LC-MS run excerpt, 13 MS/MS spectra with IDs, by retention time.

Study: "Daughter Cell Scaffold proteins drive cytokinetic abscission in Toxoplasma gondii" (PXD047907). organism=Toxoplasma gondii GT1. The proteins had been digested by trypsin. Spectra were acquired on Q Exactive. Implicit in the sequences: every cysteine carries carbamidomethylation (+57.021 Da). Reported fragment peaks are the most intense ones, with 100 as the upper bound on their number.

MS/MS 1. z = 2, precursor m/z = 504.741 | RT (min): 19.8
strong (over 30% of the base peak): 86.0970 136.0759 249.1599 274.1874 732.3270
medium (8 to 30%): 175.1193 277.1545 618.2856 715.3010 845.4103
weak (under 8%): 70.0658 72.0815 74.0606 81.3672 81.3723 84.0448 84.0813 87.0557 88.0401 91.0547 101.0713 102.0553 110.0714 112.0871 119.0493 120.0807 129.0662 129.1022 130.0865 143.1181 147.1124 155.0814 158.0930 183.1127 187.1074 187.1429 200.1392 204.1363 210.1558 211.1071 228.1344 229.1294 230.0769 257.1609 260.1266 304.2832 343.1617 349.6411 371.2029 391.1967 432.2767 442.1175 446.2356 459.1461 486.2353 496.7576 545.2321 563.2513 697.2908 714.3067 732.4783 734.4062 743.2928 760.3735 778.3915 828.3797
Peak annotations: 175.1193 [y1 +R], 274.1874 [y2 +V], 446.2356 [y4 +GD], 618.2856 [y6 +DG], 732.3270 [y7 +N], 845.4103 [y8 +L], 277.1545 [b2 +YL], 391.1967 [b3 +N], 563.2513 [b5 +DG], 158.0930 [y1-NH3], 257.1609 [y2-NH3], 371.2029 [y3-H2O], 486.2353 [y5-NH3], 715.3010 [y7-NH3], 828.3797 [y8-NH3], 545.2321 [b5-H2O], 249.1599 [a2], 200.1392 [internal LN-CO], 228.1344 [internal LN], 230.0769 [internal ND], 343.1617 [internal LND], 72.0815 [immonium V], 86.0970 [immonium L/I], 87.0557 [immonium N], 88.0401 [immonium D], 112.0871 [immonium R-NH3], 136.0759 [immonium Y]
Proposed sequence: YLNDGGDVR
ID confidence: confident
Intensity explained: 84%
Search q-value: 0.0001
Organism: Toxoplasma gondii
Residues whose order the peaks leave open: D4-G5, G6-D7

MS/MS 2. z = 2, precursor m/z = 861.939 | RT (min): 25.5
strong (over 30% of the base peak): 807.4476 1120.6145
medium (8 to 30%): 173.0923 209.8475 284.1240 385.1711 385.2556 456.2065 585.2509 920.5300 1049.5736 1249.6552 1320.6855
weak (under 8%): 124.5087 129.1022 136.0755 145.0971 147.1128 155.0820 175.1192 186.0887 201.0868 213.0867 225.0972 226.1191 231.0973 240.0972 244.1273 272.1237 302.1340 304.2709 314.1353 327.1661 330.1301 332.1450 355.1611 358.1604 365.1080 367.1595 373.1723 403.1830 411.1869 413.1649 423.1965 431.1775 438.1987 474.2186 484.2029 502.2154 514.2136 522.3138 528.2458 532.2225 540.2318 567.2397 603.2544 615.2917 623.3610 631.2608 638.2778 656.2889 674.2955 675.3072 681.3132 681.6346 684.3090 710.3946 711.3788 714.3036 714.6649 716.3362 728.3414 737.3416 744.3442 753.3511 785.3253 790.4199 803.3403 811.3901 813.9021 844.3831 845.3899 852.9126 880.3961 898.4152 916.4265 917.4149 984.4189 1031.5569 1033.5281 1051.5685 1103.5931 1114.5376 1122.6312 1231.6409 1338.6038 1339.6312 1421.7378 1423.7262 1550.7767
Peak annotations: 175.1192 [y1 +R], 385.2556 [y3 +PI], 522.3138 [y4 +H], 623.3610 [y5 +T], 710.3946 [y6 +S], 807.4476 [y7 +P], 920.5300 [y8 +L], 1049.5736 [y9 +E], 1120.6145 [y10 +A], 1249.6552 [y11 +E], 1320.6855 [y12 +A], 1421.7378 [y13 +T], 711.3788 [y13²⁺], 1550.7767 [y14 +E], 173.0923 [b2 +AT], 302.1340 [b3 +E], 403.1830 [b4 +T], 474.2186 [b5 +A], 674.2955 [b7 +EA], 803.3403 [b8 +E], 916.4265 [b9 +L], 1338.6038 [b13], 790.4199 [y7-NH3], 1031.5569 [y9-H2O], 1103.5931 [y10-NH3], 1231.6409 [y11-H2O], 155.0820 [b2-H2O], 284.1240 [b3-H2O], 385.1711 [b4-H2O], 456.2065 [b5-H2O], 585.2509 [b6-H2O], 656.2889 [b7-H2O], 785.3253 [b8-H2O], 898.4152 [b9-H2O], 145.0971 [a2], 201.0868 [internal AE], 213.0867 [internal TE-H2O], 231.0973 [internal TE], 272.1237 [internal AEA], 314.1353 [internal TET-H2O], 330.1301 [internal EAE], 332.1450 [internal TET], 373.1723 [internal TAEA], 423.1965 [internal PSTH], 431.1775 [internal ETAE]
Proposed sequence: ATETAEAELPSTHPIR
ID confidence: confident
Intensity explained: 75%
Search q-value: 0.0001
Organism: Toxoplasma gondii
Residues whose order the peaks leave open: A1-T2, P14-I15

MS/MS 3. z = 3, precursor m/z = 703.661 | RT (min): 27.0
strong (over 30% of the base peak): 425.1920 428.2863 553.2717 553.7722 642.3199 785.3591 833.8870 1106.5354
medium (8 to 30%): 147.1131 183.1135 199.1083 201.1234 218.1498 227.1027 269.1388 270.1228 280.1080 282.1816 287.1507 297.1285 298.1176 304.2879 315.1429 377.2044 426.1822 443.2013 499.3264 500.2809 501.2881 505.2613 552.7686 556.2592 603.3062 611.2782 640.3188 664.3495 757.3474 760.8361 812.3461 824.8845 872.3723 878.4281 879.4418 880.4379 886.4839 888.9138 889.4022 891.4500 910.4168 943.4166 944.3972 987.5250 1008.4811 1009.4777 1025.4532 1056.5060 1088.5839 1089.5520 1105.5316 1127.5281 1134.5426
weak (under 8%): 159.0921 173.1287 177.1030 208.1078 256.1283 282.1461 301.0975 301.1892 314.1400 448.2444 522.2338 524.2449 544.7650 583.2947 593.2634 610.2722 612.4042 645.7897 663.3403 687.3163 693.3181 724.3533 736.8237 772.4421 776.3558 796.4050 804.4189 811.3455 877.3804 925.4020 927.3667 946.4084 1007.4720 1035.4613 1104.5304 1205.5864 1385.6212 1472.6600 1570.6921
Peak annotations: 147.1131 [y1 +K], 377.2044 [y3 +TE], 448.2444 [y4 +A], 505.2613 [y5 +G], 642.3199 [y6 +H], 757.3474 [y7 +D], 872.3723 [y8 +D], 943.4166 [y9 +A], 1056.5060 [y10 +L], 1127.5281 [y11 +A], 1385.6212 [y15], 693.3181 [y15²⁺], 1472.6600 [y16 +S], 736.8237 [y16²⁺], 785.3591 [y17²⁺ +P], 833.8870 [y18²⁺ +P], 556.2592 [y18³⁺], 315.1429 [b2 +QW], 443.2013 [b3 +Q], 724.3533 [b6 +PPS], 925.4020 [y9-H2O], 776.3558 [y17-H2O²⁺], 824.8845 [y18-H2O²⁺], 888.9138 [y19-H2O²⁺], 889.4022 [y19-NH3²⁺], 298.1176 [b2-NH3], 425.1920 [b3-H2O], 426.1822 [b3-NH3], 877.3804 [b9-H2O], 1035.4613 [b11-H2O], 287.1507 [a2], 282.1461 [internal PPS], 159.0921 [immonium W]
Proposed sequence: QWQPPSGGGSALADDHGATEK
ID confidence: confident
Intensity explained: 39%
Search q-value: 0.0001
Organism: Toxoplasma gondii
Residues whose order the peaks leave open: Q1-W2, G7-S10, T19-E20

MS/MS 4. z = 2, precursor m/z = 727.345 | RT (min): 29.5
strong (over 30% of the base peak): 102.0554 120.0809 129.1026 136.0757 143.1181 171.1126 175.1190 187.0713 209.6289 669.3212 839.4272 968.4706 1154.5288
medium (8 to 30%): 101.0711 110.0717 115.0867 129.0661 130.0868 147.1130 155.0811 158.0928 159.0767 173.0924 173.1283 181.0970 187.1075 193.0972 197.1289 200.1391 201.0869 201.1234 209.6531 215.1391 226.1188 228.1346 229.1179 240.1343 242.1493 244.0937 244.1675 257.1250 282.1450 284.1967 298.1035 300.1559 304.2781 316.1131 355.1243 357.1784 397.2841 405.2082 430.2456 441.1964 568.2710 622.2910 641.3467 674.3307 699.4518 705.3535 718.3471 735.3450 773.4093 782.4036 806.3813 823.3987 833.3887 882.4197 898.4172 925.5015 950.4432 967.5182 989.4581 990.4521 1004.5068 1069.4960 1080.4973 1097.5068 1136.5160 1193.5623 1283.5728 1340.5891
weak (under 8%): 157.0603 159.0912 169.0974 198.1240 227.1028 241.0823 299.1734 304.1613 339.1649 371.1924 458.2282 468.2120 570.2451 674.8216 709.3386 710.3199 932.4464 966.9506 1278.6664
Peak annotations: 175.1190 [y1 +R], 304.1613 [y2 +E], 405.2082 [y3 +T], 568.2710 [y4 +Y], 669.3212 [y5 +T], 782.4036 [y6 +L], 839.4272 [y7 +G], 968.4706 [y8 +E], 1097.5068 [y9 +E], 1154.5288 [y10 +G], 1283.5728 [y11 +E], 1340.5891 [y12 +G], 171.1126 [b2 +LG], 300.1559 [b3 +E], 357.1784 [b4 +G], 158.0928 [y1-NH3], 950.4432 [y8-H2O], 1080.4973 [y9-NH3], 1136.5160 [y10-H2O], 282.1450 [b3-H2O], 339.1649 [b4-H2O], 468.2120 [b5-H2O], 143.1181 [a2], 718.3471 [parent-H2O²⁺], 159.0767 [internal GE-CO], 187.0713 [internal GE], 197.1289 [internal LT-H2O], 215.1391 [internal LT], 244.0937 [internal GEG], 298.1035 [internal EGE-H2O], 316.1131 [internal EGE], 102.0554 [immonium E], 136.0757 [immonium Y]
Proposed sequence: LGEGEEGLTYTER
ID confidence: confident
Intensity explained: 53%
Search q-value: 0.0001
Organism: Toxoplasma gondii
Residues whose order the peaks leave open: none

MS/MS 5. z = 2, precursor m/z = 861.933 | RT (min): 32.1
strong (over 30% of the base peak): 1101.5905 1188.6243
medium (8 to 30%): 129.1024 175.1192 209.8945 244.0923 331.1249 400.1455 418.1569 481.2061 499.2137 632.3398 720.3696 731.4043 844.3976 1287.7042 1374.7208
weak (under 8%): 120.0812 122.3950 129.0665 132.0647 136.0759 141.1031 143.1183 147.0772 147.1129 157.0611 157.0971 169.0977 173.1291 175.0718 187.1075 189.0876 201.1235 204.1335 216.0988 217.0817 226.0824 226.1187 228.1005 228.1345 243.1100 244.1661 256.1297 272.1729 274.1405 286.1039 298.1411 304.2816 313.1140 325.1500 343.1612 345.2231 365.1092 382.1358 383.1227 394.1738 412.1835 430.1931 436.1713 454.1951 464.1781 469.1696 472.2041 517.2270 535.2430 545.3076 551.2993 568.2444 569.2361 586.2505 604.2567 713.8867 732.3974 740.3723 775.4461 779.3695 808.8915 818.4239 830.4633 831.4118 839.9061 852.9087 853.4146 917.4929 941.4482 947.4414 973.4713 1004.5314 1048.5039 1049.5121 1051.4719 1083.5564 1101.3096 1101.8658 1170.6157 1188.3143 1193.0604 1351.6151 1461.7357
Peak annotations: 175.1192 [y1 +R], 345.2231 [y3 +GI], 545.3076 [y5 +AE], 632.3398 [y6 +S], 731.4043 [y7 +V], 830.4633 [y8 +V], 917.4929 [y9 +S], 1004.5314 [y10 +S], 1101.5905 [y11 +P], 551.2993 [y11²⁺], 1188.6243 [y12 +S], 1287.7042 [y13 +V], 1374.7208 [y14 +S], 1461.7357 [y15 +S], 818.4239 [y17²⁺ +SS], 175.0718 [b2 +SS], 436.1713 [b5 +SSS], 535.2430 [b6 +V], 1170.6157 [y12-H2O], 157.0611 [b2-H2O], 244.0923 [b3-H2O], 331.1249 [b4-H2O], 418.1569 [b5-H2O], 517.2270 [b6-H2O], 604.2567 [b7-H2O], 147.0772 [a2], 852.9087 [parent-H2O²⁺], 853.4146 [parent-NH3²⁺], 169.0977 [internal SV-H2O], 187.1075 [internal SV], 256.1297 [internal SSV-H2O], 274.1405 [internal SSV]
Proposed sequence: SSSSSVSPSSVVSAEGIR
ID confidence: confident
Intensity explained: 56%
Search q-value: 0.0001
Organism: Toxoplasma gondii
Residues whose order the peaks leave open: A14-E15, G16-I17

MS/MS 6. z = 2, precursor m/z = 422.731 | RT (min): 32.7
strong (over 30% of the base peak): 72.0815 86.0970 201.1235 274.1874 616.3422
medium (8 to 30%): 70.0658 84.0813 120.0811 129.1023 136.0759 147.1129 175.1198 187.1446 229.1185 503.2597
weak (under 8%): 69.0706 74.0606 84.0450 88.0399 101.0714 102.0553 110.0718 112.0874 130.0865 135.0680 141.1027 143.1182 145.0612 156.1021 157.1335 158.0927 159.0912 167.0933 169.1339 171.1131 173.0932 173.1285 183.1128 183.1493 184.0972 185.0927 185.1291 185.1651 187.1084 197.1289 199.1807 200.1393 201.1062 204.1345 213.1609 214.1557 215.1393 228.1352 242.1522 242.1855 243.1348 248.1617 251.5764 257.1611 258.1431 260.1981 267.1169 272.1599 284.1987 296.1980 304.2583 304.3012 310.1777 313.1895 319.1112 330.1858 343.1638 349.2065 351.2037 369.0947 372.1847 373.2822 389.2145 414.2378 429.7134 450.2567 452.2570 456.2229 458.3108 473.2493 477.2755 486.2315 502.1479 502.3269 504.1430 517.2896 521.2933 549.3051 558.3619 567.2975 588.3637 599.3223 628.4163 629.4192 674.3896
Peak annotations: 175.1198 [y1 +R], 274.1874 [y2 +V], 389.2145 [y3 +D], 503.2597 [y4 +N], 616.3422 [y5 +L], 229.1185 [b2 +DL], 158.0927 [y1-NH3], 257.1611 [y2-NH3], 372.1847 [y3-NH3], 486.2315 [y4-NH3], 88.0399 [a1], 201.1235 [a2], 200.1393 [internal LN-CO], 228.1352 [internal LN], 343.1638 [internal LND], 72.0815 [immonium V], 86.0970 [immonium L/I], 112.0874 [immonium R-NH3]
Proposed sequence: DLLNDVR
ID confidence: probable
Intensity explained: 57%
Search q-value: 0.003
Organism: Toxoplasma gondii
Residues whose order the peaks leave open: D1-L2

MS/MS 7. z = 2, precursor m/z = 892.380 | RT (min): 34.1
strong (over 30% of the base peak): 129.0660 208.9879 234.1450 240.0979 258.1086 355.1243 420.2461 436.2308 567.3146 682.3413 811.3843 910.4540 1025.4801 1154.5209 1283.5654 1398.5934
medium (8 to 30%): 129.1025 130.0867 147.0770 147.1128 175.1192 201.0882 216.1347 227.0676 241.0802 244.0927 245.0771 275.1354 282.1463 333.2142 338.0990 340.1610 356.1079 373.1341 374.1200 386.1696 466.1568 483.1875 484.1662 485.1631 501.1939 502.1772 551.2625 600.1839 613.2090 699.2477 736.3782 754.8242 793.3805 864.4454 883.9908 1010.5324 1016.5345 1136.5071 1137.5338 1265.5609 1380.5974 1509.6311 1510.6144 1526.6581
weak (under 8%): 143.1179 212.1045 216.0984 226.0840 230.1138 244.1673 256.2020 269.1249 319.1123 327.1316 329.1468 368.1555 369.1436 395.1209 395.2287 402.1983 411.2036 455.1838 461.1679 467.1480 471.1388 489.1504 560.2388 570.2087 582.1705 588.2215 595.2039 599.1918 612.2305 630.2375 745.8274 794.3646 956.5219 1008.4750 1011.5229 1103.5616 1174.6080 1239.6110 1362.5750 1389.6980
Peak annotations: 147.1128 [y1 +K], 234.1450 [y2 +S], 333.2142 [y3 +V], 420.2461 [y4 +S], 567.3146 [y5 +F], 682.3413 [y6 +D], 811.3843 [y7 +E], 910.4540 [y8 +V], 1025.4801 [y9 +D], 1154.5209 [y10 +E], 1283.5654 [y11 +E], 1398.5934 [y12 +D], 1526.6581 [y13 +Q], 129.0660 [b2 +GA], 258.1086 [b3 +E], 386.1696 [b4 +Q], 501.1939 [b5 +D], 630.2375 [b6 +E], 129.1025 [y1-H2O], 130.0867 [y1-NH3], 216.1347 [y2-H2O], 793.3805 [y7-H2O], 794.3646 [y7-NH3], 1136.5071 [y10-H2O], 1265.5609 [y11-H2O], 1509.6311 [y13-NH3], 754.8242 [y13-H2O²⁺], 240.0979 [b3-H2O], 368.1555 [b4-H2O], 369.1436 [b4-NH3], 483.1875 [b5-H2O], 484.1662 [b5-NH3], 612.2305 [b6-H2O], 613.2090 [b6-NH3], 230.1138 [a3], 201.0882 [internal AE], 216.0984 [internal QD-CO], 227.0676 [internal DE-H2O], 244.0927 [internal QD], 245.0771 [internal DE], 329.1468 [internal AEQ], 355.1243 [internal EQD-H2O], 356.1079 [internal DEE-H2O], 373.1341 [internal EQD], 374.1200 [internal DEE], 489.1504 [internal DEED], 502.1772 [internal EQDE]
Proposed sequence: GAEQDEEDVEDFSVSK
ID confidence: confident
Intensity explained: 74%
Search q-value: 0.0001
Organism: Toxoplasma gondii
Residues whose order the peaks leave open: G1-A2

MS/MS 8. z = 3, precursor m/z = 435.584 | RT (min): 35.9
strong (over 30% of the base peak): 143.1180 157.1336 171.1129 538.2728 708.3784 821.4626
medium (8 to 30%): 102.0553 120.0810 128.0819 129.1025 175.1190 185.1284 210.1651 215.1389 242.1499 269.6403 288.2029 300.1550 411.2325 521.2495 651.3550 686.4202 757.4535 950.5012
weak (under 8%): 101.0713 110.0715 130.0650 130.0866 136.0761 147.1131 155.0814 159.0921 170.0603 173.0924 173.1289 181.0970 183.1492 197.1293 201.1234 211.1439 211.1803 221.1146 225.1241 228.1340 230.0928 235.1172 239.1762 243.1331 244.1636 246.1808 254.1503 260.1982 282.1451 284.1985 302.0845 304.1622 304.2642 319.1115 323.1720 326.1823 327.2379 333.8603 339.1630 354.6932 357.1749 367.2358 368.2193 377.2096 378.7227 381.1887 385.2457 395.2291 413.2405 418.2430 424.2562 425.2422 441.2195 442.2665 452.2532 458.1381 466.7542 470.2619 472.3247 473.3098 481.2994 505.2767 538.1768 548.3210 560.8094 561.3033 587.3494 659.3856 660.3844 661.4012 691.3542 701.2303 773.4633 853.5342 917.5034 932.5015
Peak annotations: 175.1190 [y1 +R], 304.1622 [y2 +E], 441.2195 [y3 +H], 221.1146 [y3²⁺], 538.2728 [y4 +P], 269.6403 [y4²⁺], 651.3550 [y5 +L], 326.1823 [y5²⁺], 708.3784 [y6 +G], 354.6932 [y6²⁺], 821.4626 [y7 +L], 411.2325 [y7²⁺], 950.5012 [y8 +E], 560.8094 [y10²⁺ +GL], 185.1284 [b2 +AL], 242.1499 [b3 +G], 521.2495 [y4-NH3], 691.3542 [y6-NH3], 932.5015 [y8-H2O], 466.7542 [y8-H2O²⁺], 157.1336 [a2], 143.1180 [internal LG-CO], 171.1129 [internal LG], 183.1492 [internal LP-CO], 211.1439 [internal LP], 215.1389 [internal LE-CO], 225.1241 [internal LE-H2O], 235.1172 [internal PH], 243.1331 [internal LE], 282.1451 [internal GLE-H2O], 300.1550 [internal GLE], 413.2405 [internal LGLE], 102.0553 [immonium E], 110.0715 [immonium H]
Proposed sequence: ALGLELGLPHER
ID confidence: confident
Intensity explained: 70%
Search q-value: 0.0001
Organism: Toxoplasma gondii
Residues whose order the peaks leave open: A1-L2
Probable co-eluting peptide: IAVDAILR [z=2] - 284.1985 [b3], 288.2029 [y2], 470.2619 [b5], 472.3247 [y4], 587.3494 [y5], 686.4202 [y6], 757.4535 [y7]

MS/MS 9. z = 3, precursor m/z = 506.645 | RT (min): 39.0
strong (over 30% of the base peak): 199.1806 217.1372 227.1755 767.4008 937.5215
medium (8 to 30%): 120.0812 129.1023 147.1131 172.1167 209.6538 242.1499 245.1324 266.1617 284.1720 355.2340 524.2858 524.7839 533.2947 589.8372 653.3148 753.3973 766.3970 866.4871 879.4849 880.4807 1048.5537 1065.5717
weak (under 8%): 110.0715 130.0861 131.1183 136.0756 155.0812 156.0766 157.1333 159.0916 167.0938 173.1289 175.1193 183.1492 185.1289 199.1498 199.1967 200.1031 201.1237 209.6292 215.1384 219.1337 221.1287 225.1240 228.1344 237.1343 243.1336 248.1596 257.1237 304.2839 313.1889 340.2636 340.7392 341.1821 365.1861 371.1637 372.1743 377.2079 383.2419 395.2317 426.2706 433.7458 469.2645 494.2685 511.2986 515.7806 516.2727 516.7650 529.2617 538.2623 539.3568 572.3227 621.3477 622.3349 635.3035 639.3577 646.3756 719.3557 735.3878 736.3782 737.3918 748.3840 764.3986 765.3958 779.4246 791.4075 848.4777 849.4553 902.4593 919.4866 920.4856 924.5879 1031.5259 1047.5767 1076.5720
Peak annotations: 147.1131 [y1 +K], 284.1720 [y2 +H], 383.2419 [y3 +V], 511.2986 [y4 +Q], 639.3577 [y5 +Q], 753.3973 [y6 +N], 377.2079 [y6²⁺], 866.4871 [y7 +L], 433.7458 [y7²⁺], 937.5215 [y8 +A], 469.2645 [y8²⁺], 1065.5717 [y9 +Q], 533.2947 [y9²⁺], 589.8372 [y10²⁺ +I], 646.3756 [y11²⁺ +L], 227.1755 [b2 +LL], 340.2636 [b3 +L], 129.1023 [y1-H2O], 130.0861 [y1-NH3], 266.1617 [y2-H2O], 494.2685 [y4-NH3], 622.3349 [y5-NH3], 736.3782 [y6-NH3], 849.4553 [y7-NH3], 920.4856 [y8-NH3], 1048.5537 [y9-NH3], 524.7839 [y9-NH3²⁺], 199.1806 [a2], 157.1333 [internal AL-CO], 185.1289 [internal AL], 200.1031 [internal QA], 228.1344 [internal LN], 237.1343 [internal VH], 242.1499 [internal IQ], 257.1237 [internal QQ], 313.1889 [internal IQA], 355.2340 [internal LIQ], 426.2706 [internal LIQA], 110.0715 [immonium H]
Proposed sequence: LLLIQALNQQVHK
ID confidence: confident
Intensity explained: 57%
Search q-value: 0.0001
Organism: Toxoplasma gondii
Residues whose order the peaks leave open: none

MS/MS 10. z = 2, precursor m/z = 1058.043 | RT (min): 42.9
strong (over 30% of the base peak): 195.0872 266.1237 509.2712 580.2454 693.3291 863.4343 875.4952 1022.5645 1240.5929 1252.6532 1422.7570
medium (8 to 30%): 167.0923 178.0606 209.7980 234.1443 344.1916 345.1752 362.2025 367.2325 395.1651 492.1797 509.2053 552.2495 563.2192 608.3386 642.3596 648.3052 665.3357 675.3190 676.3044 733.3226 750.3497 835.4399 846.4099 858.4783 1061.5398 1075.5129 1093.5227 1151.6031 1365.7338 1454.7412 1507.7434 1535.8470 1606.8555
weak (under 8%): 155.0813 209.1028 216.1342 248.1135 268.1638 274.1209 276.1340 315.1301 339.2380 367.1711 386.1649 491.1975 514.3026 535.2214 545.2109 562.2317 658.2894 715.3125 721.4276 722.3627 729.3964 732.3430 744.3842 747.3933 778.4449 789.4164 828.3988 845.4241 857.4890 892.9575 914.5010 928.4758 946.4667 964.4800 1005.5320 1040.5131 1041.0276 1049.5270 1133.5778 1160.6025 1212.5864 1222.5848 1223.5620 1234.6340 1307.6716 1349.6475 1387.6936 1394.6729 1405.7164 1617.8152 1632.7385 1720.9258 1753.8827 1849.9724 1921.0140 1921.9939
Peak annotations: 234.1443 [y2 +SK], 362.2025 [y3 +Q], 509.2712 [y4 +F], 608.3386 [y5 +V], 721.4276 [y6 +L], 778.4449 [y7 +G], 875.4952 [y8 +P], 1022.5645 [y9 +F], 1151.6031 [y10 +E], 1252.6532 [y11 +T], 1365.7338 [y12 +I], 1422.7570 [y13 +G], 1535.8470 [y14 +L], 1720.9258 [y16 +NA], 1849.9724 [y17 +E], 1921.0140 [y18 +A], 195.0872 [b2 +GH], 266.1237 [b3 +A], 395.1651 [b4 +E], 509.2053 [b5 +N], 580.2454 [b6 +A], 693.3291 [b7 +L], 750.3497 [b8 +G], 863.4343 [b9 +I], 964.4800 [b10 +T], 1093.5227 [b11 +E], 1240.5929 [b12 +F], 1394.6729 [b14 +PG], 1507.7434 [b15 +L], 1753.8827 [b17 +VF], 216.1342 [y2-H2O], 344.1916 [y3-H2O], 345.1752 [y3-NH3], 857.4890 [y8-H2O], 1005.5320 [y9-NH3], 1234.6340 [y11-H2O], 248.1135 [b3-H2O], 491.1975 [b5-H2O], 492.1797 [b5-NH3], 562.2317 [b6-H2O], 563.2192 [b6-NH3], 675.3190 [b7-H2O], 676.3044 [b7-NH3], 732.3430 [b8-H2O], 733.3226 [b8-NH3], 845.4241 [b9-H2O], 846.4099 [b9-NH3], 946.4667 [b10-H2O], 1075.5129 [b11-H2O], 1222.5848 [b12-H2O], 1223.5620 [b12-NH3], 167.0923 [a2], 367.1711 [a4], 552.2495 [a6], 665.3357 [a7], 835.4399 [a9], 1049.5270 [parent-NH3²⁺], 155.0813 [internal PG], 209.1028 [internal HA], 268.1638 [internal PGL], 276.1340 [internal FQ], 315.1301 [internal AEN], 367.2325 [internal PGLV], 386.1649 [internal AENA], 514.3026 [internal PGLVF], 642.3596 [internal PGLVFQ]
Proposed sequence: GHAENALGITEFPGLVFQSK
ID confidence: confident
Intensity explained: 84%
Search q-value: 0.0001
Organism: Toxoplasma gondii
Residues whose order the peaks leave open: G1-H2, S19-K20

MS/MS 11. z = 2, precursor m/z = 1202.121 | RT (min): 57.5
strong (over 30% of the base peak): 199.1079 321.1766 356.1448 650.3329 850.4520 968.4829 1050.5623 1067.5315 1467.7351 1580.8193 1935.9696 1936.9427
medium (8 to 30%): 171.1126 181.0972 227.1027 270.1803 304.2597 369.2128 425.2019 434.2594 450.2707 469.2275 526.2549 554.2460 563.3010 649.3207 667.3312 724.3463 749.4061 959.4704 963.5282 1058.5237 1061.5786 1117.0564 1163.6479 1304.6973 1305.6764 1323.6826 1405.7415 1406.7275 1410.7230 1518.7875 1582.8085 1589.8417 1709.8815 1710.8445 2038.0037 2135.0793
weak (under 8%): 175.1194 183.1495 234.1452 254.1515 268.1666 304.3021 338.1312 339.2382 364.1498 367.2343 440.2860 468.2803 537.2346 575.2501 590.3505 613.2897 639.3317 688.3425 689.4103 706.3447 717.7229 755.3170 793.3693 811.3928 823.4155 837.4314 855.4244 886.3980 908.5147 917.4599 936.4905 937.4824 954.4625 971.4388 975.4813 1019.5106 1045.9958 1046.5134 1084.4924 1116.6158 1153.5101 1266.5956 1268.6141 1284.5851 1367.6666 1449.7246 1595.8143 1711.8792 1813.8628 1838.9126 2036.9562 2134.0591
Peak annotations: 234.1452 [y2 +SK], 321.1766 [y3 +S], 434.2594 [y4 +I], 563.3010 [y5 +E], 650.3329 [y6 +S], 749.4061 [y7 +V], 850.4520 [y8 +T], 963.5282 [y9 +I], 1050.5623 [y10 +S], 1163.6479 [y11 +L], 1323.6826 [y12 +C], 1410.7230 [y13 +S], 1467.7351 [y14 +G], 1580.8193 [y15 +L], 1709.8815 [y16 +E], 855.4244 [y16²⁺], 1838.9126 [y17 +E], 1935.9696 [y18 +P], 968.4829 [y18²⁺], 2134.0591 [y20 +PT], 1067.5315 [y20²⁺], 1117.0564 [y21²⁺ +V], 171.1126 [b2 +LG], 270.1803 [b3 +V], 367.2343 [b4 +P], 468.2803 [b5 +T], 823.4155 [b8 +PEE], 936.4905 [b9 +L], 1305.6764 [y12-H2O], 1449.7246 [y14-H2O], 959.4704 [y18-H2O²⁺], 1058.5237 [y20-H2O²⁺], 450.2707 [b5-H2O], 339.2382 [a4], 440.2860 [a5], 181.0972 [internal PT-H2O], 199.1079 [internal PT], 227.1027 [internal PE], 254.1515 [internal GVP], 356.1448 [internal PEE], 425.2019 [internal PTPE], 469.2275 [internal PEEL], 554.2460 [internal PTPEE], 667.3312 [internal PTPEEL], 2135.0793 [y20 13C]
Proposed sequence: LGVPTPEELGSCLSITVSEISSK
ID confidence: confident
Intensity explained: 70%
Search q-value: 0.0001
Organism: Toxoplasma gondii
Residues whose order the peaks leave open: L1-G2, S22-K23

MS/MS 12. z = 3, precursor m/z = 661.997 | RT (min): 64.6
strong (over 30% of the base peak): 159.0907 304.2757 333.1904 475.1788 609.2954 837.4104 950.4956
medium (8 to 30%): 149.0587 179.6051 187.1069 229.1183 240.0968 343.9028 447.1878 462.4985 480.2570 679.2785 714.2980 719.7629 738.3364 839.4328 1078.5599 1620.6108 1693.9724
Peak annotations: 333.1904 [y2 +WK], 480.2570 [y3 +F], 609.2954 [y4 +E], 738.3364 [y5 +E], 837.4104 [y6 +V], 950.4956 [y7 +I], 1078.5599 [y8 +Q], 679.2785 [b6], 475.1788 [b4-H2O], 187.1069 [internal VS], 229.1183 [internal VE], 159.0907 [immonium W]
Proposed sequence: ETDFVSVQQIVEEFWK
ID confidence: probable
Intensity explained: 59%
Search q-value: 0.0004
Organism: Toxoplasma gondii
Residues whose order the peaks leave open: E1-S6, V7-Q8, W15-K16

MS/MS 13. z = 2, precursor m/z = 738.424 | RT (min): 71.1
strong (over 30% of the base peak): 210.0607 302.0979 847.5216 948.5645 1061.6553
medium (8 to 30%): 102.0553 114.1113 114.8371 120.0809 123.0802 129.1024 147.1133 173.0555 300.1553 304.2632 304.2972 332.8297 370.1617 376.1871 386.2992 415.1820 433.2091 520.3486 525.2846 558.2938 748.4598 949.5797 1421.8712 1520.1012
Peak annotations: 147.1133 [y1 +K], 520.3486 [y4 +FLL], 748.4598 [y6 +LD], 847.5216 [y7 +V], 1061.6553 [y9 +LT], 173.0555 [b2 +DG], 302.0979 [b3 +E], 415.1820 [b4 +L], 129.1024 [y1-H2O], 300.1553 [internal GEL], 376.1871 [internal LDF], 102.0553 [immonium E], 120.0809 [immonium F]
Proposed sequence: DGELLTVLDFLLK
ID confidence: confident
Intensity explained: 49%
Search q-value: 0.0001
Organism: Toxoplasma gondii
Residues whose order the peaks leave open: D1-G2, L5-T6, L8-D9, F10-L12